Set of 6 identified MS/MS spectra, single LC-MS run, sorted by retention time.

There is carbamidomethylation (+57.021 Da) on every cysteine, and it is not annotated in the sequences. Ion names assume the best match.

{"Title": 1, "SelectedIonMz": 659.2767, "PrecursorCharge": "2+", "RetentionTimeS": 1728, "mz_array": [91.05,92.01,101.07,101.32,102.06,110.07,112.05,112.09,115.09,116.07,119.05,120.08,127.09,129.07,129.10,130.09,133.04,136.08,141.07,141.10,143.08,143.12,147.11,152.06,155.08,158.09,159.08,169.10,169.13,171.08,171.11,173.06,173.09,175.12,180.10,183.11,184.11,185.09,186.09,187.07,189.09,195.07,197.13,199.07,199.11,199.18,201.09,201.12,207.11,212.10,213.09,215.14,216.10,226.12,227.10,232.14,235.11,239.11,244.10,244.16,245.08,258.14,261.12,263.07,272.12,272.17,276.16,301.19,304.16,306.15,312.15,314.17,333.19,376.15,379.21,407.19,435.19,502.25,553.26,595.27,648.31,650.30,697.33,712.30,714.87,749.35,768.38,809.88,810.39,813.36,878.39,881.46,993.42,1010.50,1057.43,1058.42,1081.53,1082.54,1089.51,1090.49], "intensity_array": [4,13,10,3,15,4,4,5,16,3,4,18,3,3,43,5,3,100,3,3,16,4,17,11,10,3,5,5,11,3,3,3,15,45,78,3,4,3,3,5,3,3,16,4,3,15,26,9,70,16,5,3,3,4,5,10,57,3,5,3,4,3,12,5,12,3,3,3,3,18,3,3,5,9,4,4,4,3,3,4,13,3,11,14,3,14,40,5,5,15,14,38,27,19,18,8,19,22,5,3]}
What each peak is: 175.12 [y1]; 232.14 [y2]; 379.21 [y3]; 712.30 [y6]; 813.36 [y7]; 1057.43 [y9]; 261.12 [b2]; 376.15 [b3]; 158.09 [y1-17]; 648.31 [y6-64]; 749.35 [y7-64]; 993.42 [y9-64]; 197.13 [b2-64]; 312.15 [b3-64]; 102.06 [E immonium]; 112.09 [R-17 immonium]; 120.08 [F immonium]
Proposed sequence: LM(ox)DETGM(ox)EFGR, 0.90
Elemental formula: C53H84N14O21S2 | Backbone bonds with an ion: 7 of 10 | Order taken from the database: L1-M2, G6-E8

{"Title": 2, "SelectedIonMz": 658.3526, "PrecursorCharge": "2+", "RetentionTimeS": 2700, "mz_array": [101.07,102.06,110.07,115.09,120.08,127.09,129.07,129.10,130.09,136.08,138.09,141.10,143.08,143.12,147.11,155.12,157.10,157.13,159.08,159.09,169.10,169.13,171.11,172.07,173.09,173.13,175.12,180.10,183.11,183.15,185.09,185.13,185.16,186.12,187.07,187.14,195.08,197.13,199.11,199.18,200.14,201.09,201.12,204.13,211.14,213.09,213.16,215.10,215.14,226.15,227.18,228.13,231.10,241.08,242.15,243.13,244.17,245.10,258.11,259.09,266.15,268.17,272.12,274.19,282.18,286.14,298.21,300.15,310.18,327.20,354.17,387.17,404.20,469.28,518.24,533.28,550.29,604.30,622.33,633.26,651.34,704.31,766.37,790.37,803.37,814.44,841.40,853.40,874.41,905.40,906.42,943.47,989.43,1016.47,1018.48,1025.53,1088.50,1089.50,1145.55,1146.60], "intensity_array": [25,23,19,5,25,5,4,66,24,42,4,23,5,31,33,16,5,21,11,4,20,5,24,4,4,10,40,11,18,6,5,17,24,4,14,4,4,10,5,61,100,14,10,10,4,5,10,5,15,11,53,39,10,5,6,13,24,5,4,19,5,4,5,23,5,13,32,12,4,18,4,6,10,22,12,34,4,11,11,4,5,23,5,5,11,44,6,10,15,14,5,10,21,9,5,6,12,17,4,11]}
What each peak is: 147.11 [y1]; 533.28 [y5]; 790.37 [y8]; 905.40 [y9]; 1018.48 [y10]; 227.18 [b2]; 298.21 [b3]; 129.10 [y1-18]; 130.09 [y1-17]; 200.14 [y2-18]; 201.12 [y2-17]; 469.28 [y5-64]; 841.40 [y9-64]; 1025.53 [y11-64]; 199.18 [a2]
Proposed sequence: IIAIDAADPM(ox)AAK, 0.99
Elemental formula: C57H98N14O19S | Backbone bonds with an ion: 6 of 12 | Order taken from the database: A6-D8, P9-A12

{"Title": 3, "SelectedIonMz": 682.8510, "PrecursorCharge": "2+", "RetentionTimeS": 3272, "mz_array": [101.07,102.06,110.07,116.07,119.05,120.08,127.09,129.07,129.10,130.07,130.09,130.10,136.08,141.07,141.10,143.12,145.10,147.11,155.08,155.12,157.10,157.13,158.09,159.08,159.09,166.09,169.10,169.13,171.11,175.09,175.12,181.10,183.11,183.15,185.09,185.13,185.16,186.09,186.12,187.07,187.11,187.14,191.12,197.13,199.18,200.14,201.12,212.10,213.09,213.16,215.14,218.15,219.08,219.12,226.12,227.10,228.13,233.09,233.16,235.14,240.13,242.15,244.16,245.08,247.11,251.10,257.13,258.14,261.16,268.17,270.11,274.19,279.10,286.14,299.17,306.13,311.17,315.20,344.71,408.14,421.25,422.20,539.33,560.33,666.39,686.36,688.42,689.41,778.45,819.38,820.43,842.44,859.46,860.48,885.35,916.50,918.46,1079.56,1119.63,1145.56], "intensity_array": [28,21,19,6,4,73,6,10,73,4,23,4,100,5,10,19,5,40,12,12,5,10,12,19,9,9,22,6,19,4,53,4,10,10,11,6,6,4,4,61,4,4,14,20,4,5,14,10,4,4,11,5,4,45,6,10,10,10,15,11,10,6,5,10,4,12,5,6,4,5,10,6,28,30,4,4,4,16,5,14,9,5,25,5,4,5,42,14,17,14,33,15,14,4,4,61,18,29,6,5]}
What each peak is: 175.12 [y1]; 274.19 [y2]; 421.25 [y3]; 688.42 [y6]; 344.71 [y6^2]; 916.50 [y9]; 1079.56 [y10]; 187.07 [b2]; 286.14 [b3]; 158.09 [y1-17]; 842.44 [y8-17]; 159.08 [a2]; 258.14 [a3]; 268.17 [internal-PAV]; 102.06 [E immonium]; 120.08 [F immonium]; 136.08 [Y immonium]
Proposed sequence: GEVYGGNPAVFVR, 0.99
Elemental formula: C62H93N17O18 | Backbone bonds with an ion: 7 of 12 | Order taken from the database: G1-E2, G5-N7, P8-V10

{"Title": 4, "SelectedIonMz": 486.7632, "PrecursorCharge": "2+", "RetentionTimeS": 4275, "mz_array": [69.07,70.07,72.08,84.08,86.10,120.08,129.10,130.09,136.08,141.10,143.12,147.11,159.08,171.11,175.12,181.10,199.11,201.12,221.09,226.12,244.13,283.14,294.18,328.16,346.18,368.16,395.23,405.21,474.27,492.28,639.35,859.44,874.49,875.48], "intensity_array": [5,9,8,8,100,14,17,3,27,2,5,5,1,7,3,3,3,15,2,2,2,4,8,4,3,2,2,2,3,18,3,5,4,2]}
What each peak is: 147.11 [y1]; 294.18 [y2]; 395.23 [y3]; 492.28 [y4]; 639.35 [y5]; 859.44 [y7]; 171.11 [b2]; 129.10 [y1-18]; 130.09 [y1-17]; 474.27 [y4-18]; 143.12 [a2]; 181.10 [internal-PT-18]; 199.11 [internal-PT]; 221.09 [internal-GY]; 328.16 [internal-FPT-18]; 346.18 [internal-FPT]; 368.16 [internal-GYF]; 70.07 [P immonium]; 84.08 [K-17 immonium]; 86.10 [L/I immonium]; 120.08 [F immonium]; 136.08 [Y immonium]
Proposed sequence: IGYFPTFK, 0.99
Elemental formula: C50H69N9O11 | Backbone bonds with an ion: 7 of 7 | Order taken from the database: none

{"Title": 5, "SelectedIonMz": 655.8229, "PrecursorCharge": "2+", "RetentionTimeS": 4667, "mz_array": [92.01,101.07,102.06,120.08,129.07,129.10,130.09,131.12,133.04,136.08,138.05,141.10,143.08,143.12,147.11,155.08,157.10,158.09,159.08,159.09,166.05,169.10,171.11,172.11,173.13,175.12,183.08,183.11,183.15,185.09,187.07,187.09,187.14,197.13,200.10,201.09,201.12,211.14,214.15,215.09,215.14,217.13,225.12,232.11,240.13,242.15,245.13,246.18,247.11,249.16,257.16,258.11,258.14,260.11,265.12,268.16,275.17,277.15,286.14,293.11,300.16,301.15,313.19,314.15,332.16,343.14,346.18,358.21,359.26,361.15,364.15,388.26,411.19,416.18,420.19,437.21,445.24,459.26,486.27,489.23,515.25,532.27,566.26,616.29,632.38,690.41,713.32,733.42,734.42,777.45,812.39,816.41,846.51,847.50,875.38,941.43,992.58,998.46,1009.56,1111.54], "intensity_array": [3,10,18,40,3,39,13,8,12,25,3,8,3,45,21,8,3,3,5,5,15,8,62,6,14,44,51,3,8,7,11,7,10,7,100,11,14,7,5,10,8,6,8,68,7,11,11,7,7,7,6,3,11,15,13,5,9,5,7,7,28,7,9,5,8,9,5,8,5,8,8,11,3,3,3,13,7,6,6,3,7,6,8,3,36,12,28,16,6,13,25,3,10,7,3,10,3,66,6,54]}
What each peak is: 175.12 [y1]; 437.21 [y3]; 566.26 [y4]; 713.32 [y5]; 812.39 [y6]; 941.43 [y7]; 998.46 [y8]; 1111.54 [y9]; 200.10 [b2]; 313.19 [b3]; 158.09 [y1-17]; 420.19 [y3-17]; 183.08 [b2-17]; 172.11 [a2]; 286.14 [internal-GEV]; 300.16 [internal-LGE]; 101.07 [Q immonium]; 102.06 [E immonium]; 120.08 [F immonium]
Proposed sequence: AQLGEVFEFDR, 0.99
Elemental formula: C59H87N15O19 | Backbone bonds with an ion: 8 of 10 | Order taken from the database: A1-Q2, F9-D10

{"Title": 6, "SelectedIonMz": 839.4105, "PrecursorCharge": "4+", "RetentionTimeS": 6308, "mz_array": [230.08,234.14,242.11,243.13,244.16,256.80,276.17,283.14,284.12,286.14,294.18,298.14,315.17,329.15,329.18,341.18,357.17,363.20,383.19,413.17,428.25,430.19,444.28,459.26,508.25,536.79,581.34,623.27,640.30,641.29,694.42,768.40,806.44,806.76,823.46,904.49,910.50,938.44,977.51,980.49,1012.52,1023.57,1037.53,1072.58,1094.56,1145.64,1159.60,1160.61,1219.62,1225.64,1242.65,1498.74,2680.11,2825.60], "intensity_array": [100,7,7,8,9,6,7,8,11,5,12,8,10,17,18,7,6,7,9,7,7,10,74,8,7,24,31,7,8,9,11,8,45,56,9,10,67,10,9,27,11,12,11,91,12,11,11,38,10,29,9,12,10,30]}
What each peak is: 444.28 [y4]; 581.34 [y5]; 694.42 [y6]; 823.46 [y7]; 910.50 [y8]; 1023.57 [y9]; 1225.64 [y11]; 1498.74 [y14]; 230.08 [b2]; 329.15 [b3]; 430.19 [b4]; 806.44 [y7-17]; 413.17 [b4-17]; 640.30 [b6-17]; 243.13 [internal-EI]; 276.17 [internal-FK]; 315.17 [internal-NVT]; 329.18 [internal-TNL]; 341.18 [internal-KDP]; 428.25 [internal-VTNL]
Proposed sequence: DNVTNLVSYFKDPLSYDGTDSISEIHPSIK, 0.90
Elemental formula: C149H228N36O52 | Backbone bonds with an ion: 11 of 29 | Order taken from the database: D1-N2, N5-Y16, D17-T19, D20-S21, P27-K30

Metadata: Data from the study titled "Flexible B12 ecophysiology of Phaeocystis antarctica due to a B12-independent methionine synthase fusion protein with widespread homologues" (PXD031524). Sample origin: Phaeocystis antarctica. Proteins were digested with trypsin. The instrument used was Q Exactive.